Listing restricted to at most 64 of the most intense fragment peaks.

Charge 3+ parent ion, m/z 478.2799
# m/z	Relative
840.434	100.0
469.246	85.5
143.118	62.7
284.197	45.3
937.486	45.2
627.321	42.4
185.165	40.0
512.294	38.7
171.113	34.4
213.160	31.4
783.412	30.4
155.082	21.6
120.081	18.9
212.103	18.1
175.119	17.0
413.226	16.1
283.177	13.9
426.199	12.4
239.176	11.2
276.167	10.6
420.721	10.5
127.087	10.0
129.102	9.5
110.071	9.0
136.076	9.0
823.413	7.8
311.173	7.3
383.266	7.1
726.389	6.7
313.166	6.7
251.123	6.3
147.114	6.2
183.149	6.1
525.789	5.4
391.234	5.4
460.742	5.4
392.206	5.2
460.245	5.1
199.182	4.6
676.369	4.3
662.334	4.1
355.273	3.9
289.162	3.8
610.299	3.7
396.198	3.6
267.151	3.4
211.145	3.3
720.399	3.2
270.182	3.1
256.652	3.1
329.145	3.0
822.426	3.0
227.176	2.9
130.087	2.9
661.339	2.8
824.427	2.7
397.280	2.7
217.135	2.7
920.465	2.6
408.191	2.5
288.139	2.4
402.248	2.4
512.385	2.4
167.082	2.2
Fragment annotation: 110.071 is imm H; 127.087 is internal PG-CO; 143.118 is a2; 155.082 is internal PG; 171.113 is b2; 175.119 is y1; 183.149 is internal LP-CO; 185.165 is internal LV-CO; 199.182 is internal LL-CO; 211.145 is internal LP; 212.103 is internal PGG; 213.160 is internal LV; 227.176 is internal LL; 256.652 is y4²⁺; 276.167 is y2; 284.197 is b3; 311.173 is internal PGGV; 329.145 is internal GGVD; 355.273 is a4; 383.266 is b4; 392.206 is y7²⁺; 396.198 is y3-NH3; 413.226 is y3; 420.721 is y8²⁺; 426.199 is internal PGGVD; 460.245 is y9-H2O²⁺; 460.742 is y9-H2O²⁺ isotope; 469.246 is y9²⁺; 512.294 is y4; 525.789 is y10²⁺; 610.299 is y5-NH3; 627.321 is y5; 726.389 is y6; 783.412 is y7; 822.426 is y8-H2O; 823.413 is y8-NH3; 840.434 is y8; 920.465 is y9-NH3; 937.486 is y9
Best hit: GLLVLPGGVDVHTR 0.99
Molecular formula: C64H109N19O18; Error: -1.3 ppm; Explained intensity: 85%; Bonds covered: 12 of 13; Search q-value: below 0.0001; From protein: Dihydropyrimidinase like 4 (DPYSL4, G1TQI2); Position in protein: 49-62; Precursor neutral mass: 1431.818 Da; Stretches of unproven order: G1-L2

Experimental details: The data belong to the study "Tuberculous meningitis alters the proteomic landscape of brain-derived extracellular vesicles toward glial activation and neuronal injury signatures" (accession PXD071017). Source organism: Oryctolagus cuniculus. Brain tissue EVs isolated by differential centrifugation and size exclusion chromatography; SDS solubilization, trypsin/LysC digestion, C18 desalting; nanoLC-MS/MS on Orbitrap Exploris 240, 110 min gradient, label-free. Sample conditions: material: brain-derived extracellular vesicles. Proteins were subjected to digestion with trypsin. Acquired on Orbitrap Exploris 240.